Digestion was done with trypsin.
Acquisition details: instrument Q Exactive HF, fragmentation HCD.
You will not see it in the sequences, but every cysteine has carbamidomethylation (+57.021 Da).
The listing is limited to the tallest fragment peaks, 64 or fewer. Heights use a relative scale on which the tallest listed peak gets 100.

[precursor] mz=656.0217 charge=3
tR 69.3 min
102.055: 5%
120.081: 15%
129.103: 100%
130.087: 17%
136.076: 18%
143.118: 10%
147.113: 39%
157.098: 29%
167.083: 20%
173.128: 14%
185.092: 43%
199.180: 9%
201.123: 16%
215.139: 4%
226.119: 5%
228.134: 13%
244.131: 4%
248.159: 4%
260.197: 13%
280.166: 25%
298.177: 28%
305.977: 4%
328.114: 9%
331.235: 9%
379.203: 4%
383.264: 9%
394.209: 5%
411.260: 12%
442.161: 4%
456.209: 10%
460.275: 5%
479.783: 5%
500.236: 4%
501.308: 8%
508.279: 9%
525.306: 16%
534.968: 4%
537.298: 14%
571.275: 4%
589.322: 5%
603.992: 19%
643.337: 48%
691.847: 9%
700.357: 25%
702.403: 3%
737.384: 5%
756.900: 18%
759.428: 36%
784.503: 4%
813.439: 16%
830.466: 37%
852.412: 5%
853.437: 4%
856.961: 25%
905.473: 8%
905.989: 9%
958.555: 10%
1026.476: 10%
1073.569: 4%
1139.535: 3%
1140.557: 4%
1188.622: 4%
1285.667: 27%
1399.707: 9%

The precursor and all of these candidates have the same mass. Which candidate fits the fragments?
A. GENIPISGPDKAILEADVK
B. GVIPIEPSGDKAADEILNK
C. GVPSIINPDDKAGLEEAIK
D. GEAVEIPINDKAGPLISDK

The answer is C. The number of matched b and y ions is 1 for A, 3 for B, 22 for C and 1 for D.

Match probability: 0.99
Assignments: [(102.06, "Imm-E"), (129.10, "a2"), (130.09, "y1-NH3"), (147.11, "y1"), (157.10, "b2"), (167.08, "PS-H2O internal"), (173.13, "SI-CO internal"), (185.09, "PS internal"), (201.12, "SI internal"), (228.13, "IN internal"), (244.13, "DK internal"), (260.20, "y2"), (280.17, "PSI-H2O internal"), (298.18, "PSI internal"), (328.11, "PDD internal"), (331.24, "y3"), (411.26, "PSII internal"), (442.16, "NPDD internal"), (456.21, "PDDK internal"), (460.28, "y4"), (479.78, "y9²⁺"), (525.31, "PSIIN internal"), (537.30, "y10²⁺"), (589.32, "y5"), (603.99, "y17³⁺"), (643.34, "y12²⁺"), (691.85, "y13-NH3²⁺"), (700.36, "y13²⁺"), (702.40, "y6"), (756.90, "y14²⁺"), (759.43, "y7"), (813.44, "y15²⁺"), (830.47, "y8"), (856.96, "y16²⁺"), (905.47, "y17²⁺"), (958.56, "y9"), (1073.57, "y10"), (1188.62, "y11"), (1285.67, "y12"), (1399.71, "y13")]